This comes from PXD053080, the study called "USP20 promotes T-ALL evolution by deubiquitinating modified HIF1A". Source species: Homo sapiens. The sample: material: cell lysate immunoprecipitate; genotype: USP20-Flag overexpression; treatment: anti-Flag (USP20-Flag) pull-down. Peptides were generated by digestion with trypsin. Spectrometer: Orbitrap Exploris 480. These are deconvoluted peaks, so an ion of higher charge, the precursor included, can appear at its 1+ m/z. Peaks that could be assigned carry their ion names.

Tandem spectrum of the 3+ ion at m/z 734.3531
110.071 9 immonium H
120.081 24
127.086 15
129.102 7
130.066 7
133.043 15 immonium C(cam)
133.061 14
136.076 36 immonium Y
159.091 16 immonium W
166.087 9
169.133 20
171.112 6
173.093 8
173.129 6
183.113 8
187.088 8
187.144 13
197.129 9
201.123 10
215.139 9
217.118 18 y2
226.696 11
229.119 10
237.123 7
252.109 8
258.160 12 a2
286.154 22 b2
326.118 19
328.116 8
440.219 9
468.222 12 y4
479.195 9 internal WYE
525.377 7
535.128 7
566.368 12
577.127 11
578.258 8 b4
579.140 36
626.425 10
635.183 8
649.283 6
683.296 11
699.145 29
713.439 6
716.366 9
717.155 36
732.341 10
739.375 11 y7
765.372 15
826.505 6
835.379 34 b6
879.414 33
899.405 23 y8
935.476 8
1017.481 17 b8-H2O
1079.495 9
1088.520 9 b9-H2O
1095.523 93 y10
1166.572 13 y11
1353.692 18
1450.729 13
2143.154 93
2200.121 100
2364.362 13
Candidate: VWYEWAVTAPVC[Carbamidomethyl]SAIHNPT
Estimated probability: 99%
Competing matches: nothing close
Theoretical neutral mass: 2200.0412 Da
Bond coverage: 9 of 18
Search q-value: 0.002
Source protein: Protein arginine N-methyltransferase 5 (PRMT5, O14744)
Position in protein: 611-629
Organism: Homo sapiens
Measured neutral mass: 2200.037 Da